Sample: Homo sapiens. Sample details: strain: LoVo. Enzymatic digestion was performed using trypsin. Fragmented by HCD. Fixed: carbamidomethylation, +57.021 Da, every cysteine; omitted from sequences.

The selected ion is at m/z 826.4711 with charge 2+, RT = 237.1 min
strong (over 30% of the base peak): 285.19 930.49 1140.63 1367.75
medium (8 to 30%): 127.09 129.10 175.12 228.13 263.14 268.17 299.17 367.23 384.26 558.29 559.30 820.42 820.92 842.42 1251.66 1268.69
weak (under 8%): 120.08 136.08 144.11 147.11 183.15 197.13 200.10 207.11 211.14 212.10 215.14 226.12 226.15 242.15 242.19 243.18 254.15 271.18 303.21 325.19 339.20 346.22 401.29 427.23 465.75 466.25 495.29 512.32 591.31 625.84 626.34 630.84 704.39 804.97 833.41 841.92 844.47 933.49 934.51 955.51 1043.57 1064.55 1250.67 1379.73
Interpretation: (carb)-LKVQPIPELSELSR (confident, 99%)
Formula: C73H126N20O23
Calculated monoisotopic mass: 1650.9305 Da
Mass error: -1.7 ppm
Intensity explained: 65%
Backbone bonds with an ion: 8 of 13
Precursor neutral mass: 1650.928 Da
Assigned peaks:
129.10,a1
175.12,y1
183.15,int. PI-CO
211.14,int. PI
226.12,int. QP
228.13,int. VQ
268.17,b2-NH3
285.19,b2
325.19,int. VQP
339.20,int. QPI
367.23,b3-NH3
384.26,b3
465.75,y8^2
466.25,y8^2 M+1
495.29,b4-NH3
512.32,b4
591.31,y5
625.84,y11-H2O^2
626.34,y11-H2O^2 M+1
630.84,b11-NH3^2
704.39,y6
930.49,y8
1043.57,y9
1140.63,y10
1250.67,y11-H2O
1251.66,y11-NH3
1268.69,y11
1367.75,y12